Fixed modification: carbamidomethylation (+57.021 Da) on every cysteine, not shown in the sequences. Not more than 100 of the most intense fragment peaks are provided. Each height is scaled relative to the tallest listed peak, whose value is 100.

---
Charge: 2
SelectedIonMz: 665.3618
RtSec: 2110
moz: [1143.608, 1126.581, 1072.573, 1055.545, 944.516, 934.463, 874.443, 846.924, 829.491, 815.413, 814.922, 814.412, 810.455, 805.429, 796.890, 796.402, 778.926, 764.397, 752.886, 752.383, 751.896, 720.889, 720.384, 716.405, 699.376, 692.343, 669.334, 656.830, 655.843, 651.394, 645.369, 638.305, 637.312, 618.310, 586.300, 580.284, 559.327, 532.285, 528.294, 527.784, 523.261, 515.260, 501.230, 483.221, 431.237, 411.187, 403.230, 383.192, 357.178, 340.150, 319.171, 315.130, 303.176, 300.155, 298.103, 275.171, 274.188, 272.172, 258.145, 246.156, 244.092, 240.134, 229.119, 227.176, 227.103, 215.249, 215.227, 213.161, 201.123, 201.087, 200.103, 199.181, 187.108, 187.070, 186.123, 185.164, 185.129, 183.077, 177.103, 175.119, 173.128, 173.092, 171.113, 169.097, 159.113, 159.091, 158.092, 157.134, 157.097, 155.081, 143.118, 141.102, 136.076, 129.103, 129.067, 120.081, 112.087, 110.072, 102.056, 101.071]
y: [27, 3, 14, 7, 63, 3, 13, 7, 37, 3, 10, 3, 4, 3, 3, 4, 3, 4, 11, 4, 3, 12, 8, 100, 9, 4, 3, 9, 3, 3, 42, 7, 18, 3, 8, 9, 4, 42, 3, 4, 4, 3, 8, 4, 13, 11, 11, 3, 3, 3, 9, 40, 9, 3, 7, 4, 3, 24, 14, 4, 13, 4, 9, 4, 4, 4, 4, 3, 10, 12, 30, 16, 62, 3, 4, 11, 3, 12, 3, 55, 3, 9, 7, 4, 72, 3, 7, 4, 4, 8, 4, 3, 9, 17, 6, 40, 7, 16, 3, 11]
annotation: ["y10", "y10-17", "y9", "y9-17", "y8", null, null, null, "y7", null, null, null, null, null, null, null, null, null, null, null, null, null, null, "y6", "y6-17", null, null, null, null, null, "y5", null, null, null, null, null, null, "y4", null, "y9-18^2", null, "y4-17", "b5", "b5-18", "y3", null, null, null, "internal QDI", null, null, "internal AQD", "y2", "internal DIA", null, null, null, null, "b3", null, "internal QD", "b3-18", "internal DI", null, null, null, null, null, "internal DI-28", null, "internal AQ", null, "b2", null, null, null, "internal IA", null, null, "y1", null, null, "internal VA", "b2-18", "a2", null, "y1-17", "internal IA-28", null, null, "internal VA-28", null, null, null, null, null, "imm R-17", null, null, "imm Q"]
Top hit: SVAQDIALTQQR (confidence 99%)
Elemental formula: C55H96N18O20
Monoisotopic mass: 1328.7048 Da
Precursor mass error: +3.2 ppm
Intensity explained: 62%
Taxon: Frankia alni
Observed mass: 1328.709 Da
Stretches of unproven order: S1-V2

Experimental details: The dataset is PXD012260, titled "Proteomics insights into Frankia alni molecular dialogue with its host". The sample analysed here came from Frankia alni ACN14a. Recorded for this sample: strain: ACN14a. Peptides were produced with trypsin as the protease. Run on Q Exactive.